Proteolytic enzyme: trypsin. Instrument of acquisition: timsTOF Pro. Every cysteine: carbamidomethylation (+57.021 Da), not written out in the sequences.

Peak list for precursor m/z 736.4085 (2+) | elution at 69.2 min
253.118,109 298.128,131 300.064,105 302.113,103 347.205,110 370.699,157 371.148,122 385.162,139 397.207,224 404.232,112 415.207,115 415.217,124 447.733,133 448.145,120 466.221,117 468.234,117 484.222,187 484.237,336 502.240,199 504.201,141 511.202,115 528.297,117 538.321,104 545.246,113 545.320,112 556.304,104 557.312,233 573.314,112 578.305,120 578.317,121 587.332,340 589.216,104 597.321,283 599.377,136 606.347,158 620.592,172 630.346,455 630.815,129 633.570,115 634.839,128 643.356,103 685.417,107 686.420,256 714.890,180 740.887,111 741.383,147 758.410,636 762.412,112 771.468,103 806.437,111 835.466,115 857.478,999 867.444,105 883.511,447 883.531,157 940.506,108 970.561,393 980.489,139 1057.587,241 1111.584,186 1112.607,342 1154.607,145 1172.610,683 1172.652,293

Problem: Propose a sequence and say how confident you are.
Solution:
  SVIDSIVQNIDLR (confidence 0.90)

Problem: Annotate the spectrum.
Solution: y7 (857.478) | y10 (1172.610) | y6 (758.410) | y5 (630.346) | y8 (970.561) | b5-H2O (484.237) | b6-H2O (597.321) | y9 (1057.587) | b4-H2O (397.207) | b5 (502.240) | y6-H2O++ (370.699) | y6-NH3 (741.383) | y10-H2O (1154.607) | y11-NH3++ (634.839) | b4 (415.217) | y10-NH3++ (578.305) | y11++ (643.356)

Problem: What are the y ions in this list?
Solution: y5, y6, y7, y8, y9, y10 and y11.

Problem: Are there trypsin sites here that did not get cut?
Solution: None present.